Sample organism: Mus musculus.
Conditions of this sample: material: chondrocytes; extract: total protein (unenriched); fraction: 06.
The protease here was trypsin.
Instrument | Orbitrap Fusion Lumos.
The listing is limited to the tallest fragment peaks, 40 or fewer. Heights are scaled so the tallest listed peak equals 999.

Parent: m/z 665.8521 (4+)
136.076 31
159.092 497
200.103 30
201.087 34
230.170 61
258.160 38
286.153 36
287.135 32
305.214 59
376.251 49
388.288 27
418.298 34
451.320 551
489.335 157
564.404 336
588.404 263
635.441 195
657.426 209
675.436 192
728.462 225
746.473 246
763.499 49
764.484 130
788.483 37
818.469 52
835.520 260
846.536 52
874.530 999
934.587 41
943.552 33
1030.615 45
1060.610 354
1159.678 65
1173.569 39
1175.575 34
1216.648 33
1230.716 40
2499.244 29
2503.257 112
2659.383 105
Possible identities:
* (tmtpro)-RLEDLSESIVNDFAYMK(tmtpro) with a sodium ion in place of a proton (+21.982 Da); the site is not settled, probability 0.40
Explained peaks:
451.320 → y(1)
675.436 → a(3)
305.214 → cleaved tag
818.469 → b(4)
1216.648 → b(8)-H2O
136.076 → imm Y